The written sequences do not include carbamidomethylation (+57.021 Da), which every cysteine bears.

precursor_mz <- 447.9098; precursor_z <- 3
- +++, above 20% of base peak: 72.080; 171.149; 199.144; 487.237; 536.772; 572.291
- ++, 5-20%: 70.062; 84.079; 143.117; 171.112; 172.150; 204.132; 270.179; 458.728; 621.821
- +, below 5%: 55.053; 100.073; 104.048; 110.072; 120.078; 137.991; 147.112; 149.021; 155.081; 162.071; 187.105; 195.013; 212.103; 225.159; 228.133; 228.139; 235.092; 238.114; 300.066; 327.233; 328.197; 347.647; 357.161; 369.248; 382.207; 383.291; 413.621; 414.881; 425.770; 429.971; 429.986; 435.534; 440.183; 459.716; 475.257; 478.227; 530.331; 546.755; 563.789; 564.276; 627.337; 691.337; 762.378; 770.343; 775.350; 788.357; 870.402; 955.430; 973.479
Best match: VVAVGPGATDRDGK - high
Formula: C56H96N18O20
Monoisotopic mass: 1340.7048 Da
Precursor error: +2.0 ppm
Intensity explained: 85%
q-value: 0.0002
Protein: Protein groES (L484_013551, W9R2W1)
Position in protein: 41-54
Residues whose order the peaks leave open: P6-G7, T9-D10, R11-D12
Assigned peaks:
  171.149 a_2
  572.291 y_12++
  72.080 V immonium
  199.144 b_2
  487.237 y_10++
  536.772 y_11++
  458.728 y_9++
  621.821 y_13++
  143.117 internal VA-CO
  270.179 b_3
  171.112 internal VA
  70.062 P immonium
  84.079 K-NH3 immonium
  204.132 y_2
  973.479 y_10
  478.227 y_10-H2O++
  762.378 y_7
  187.105 y_2-NH3
  155.081 internal GP
  147.112 y_1
  475.257 y_4
  212.103 internal GPG
  228.133 internal AVG
  369.248 b_4
  691.337 y_6

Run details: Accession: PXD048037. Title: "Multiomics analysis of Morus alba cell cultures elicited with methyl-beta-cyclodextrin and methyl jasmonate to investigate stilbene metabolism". Organism of origin: Morus alba. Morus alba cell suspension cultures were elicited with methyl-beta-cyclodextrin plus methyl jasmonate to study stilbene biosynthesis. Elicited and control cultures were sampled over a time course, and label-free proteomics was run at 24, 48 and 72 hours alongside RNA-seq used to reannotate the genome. Sample details: material: suspension culture cells; extract: total protein, phenol extraction, tryptic digest. Enzyme: trypsin. Run on 6550 iFunnel Q-TOF LC/MS, fragmented with CID.